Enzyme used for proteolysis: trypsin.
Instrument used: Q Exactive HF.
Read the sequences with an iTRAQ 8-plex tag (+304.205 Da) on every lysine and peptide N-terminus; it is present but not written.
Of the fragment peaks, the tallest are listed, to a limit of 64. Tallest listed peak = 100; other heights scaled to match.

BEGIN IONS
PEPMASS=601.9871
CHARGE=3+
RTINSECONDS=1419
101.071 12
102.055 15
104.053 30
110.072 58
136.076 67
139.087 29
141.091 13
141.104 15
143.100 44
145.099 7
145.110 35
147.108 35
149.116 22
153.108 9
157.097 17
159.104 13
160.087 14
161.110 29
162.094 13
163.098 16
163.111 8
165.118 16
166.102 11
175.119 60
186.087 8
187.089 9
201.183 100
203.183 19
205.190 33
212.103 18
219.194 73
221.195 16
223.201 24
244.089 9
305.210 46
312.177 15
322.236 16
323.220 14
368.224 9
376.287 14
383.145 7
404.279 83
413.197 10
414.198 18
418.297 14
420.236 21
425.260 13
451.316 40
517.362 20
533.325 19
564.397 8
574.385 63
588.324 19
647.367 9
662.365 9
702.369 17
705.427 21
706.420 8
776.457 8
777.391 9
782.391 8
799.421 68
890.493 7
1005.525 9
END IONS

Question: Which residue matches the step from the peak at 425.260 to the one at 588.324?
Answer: The gap equals 163.064 and corresponds to tyrosine (Y), which has a residue mass of 163.063.

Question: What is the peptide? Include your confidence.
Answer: {"VLGMANDPNYLHR": "very strong"}

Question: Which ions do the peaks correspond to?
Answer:
- y1, 175.119
- y2, 312.177
- y3, 425.260
- y4, 588.324
- y5, 702.369
- y6, 799.421
- b1, 404.279
- b2, 517.362
- b3, 574.385
- b4, 705.427
- b5, 776.457
- b6, 890.493
- b7, 1005.525
- y6-17, 782.391
- a1, 376.287
- M immonium, 104.053
- H immonium, 110.072
- Y immonium, 136.076
- tag ion, 305.210